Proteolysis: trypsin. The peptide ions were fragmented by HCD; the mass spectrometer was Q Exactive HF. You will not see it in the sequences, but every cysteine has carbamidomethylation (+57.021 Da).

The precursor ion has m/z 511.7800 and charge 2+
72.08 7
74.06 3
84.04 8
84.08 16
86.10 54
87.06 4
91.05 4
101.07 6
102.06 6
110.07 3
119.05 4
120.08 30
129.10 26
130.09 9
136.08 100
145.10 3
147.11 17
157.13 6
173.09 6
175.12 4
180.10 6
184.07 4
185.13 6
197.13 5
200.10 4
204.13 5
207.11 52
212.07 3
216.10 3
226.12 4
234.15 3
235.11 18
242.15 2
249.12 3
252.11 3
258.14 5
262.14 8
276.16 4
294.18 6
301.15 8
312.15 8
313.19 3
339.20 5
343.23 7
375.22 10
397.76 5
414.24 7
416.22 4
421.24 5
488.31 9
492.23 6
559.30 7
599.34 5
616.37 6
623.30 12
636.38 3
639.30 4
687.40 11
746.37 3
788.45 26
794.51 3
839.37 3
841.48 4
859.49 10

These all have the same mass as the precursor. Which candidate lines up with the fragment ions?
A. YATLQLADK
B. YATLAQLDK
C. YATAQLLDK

C, that is, YATAQLLDK.

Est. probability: 0.99
Interpreted peaks: imm T = 74.06 | imm Q-NH3 = 84.04 | imm K-NH3 = 84.08 | imm L/I = 86.10 | imm Q = 101.07 | y_1-H2O = 129.10 | y_1-NH3 = 130.09 | imm Y = 136.08 | AT-CO internal = 145.10 | y_1 = 147.11 | AT internal = 173.09 | AQ internal = 200.10 | a_2 = 207.11 | b_2 = 235.11 | QL internal = 242.15 | y_2 = 262.14 | TAQ internal = 301.15 | AQL internal = 313.19 | y_3 = 375.22 | TAQL internal = 414.24 | y_8-H2O 2+ = 421.24 | y_4 = 488.31 | y_5-NH3 = 599.34 | y_5 = 616.37 | y_6 = 687.40 | y_7 = 788.45 | y_8-H2O = 841.48 | y_8 = 859.49